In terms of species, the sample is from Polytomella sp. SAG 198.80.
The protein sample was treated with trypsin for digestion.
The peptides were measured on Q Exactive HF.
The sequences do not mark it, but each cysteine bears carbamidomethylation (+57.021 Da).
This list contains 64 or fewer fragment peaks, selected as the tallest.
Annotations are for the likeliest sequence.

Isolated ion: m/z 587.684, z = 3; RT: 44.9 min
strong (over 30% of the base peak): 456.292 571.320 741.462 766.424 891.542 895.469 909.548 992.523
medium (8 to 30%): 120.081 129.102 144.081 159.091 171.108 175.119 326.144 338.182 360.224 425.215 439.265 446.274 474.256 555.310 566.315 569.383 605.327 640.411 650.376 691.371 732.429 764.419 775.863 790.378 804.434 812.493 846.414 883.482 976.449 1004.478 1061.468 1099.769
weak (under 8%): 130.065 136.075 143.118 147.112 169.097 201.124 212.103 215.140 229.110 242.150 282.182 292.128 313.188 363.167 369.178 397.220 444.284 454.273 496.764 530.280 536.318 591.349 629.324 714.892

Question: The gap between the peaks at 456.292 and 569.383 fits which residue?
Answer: The gap comes to 113.091. The residue that fits is leucine or isoleucine (L/I), residue mass 113.084.

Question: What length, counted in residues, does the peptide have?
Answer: Length: 19 residues.

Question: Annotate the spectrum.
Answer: [(175.119, "y1"), (456.292, "y4"), (569.383, "y5"), (640.411, "y6"), (741.462, "y7"), (812.493, "y8"), (909.548, "y9"), (242.150, "b3"), (313.188, "b4"), (439.265, "y4-17"), (891.542, "y9-18"), (446.274, "y9-18^2"), (536.318, "b7-18"), (143.118, "a2"), (282.182, "int(ALP)")]

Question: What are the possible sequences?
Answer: LGAALAGLGQPATALPALR - 99%

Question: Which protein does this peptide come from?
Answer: MalT-like TPR region domain-containing protein (PPAR00522_LOCUS16851, A0A7S0YML5, Polytomella parva), residues 189 to 207.

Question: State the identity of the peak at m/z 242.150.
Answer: That peak, m/z 242.150, is b3: the first 3 residues (LGA), charge 1+.

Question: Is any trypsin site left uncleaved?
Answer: No.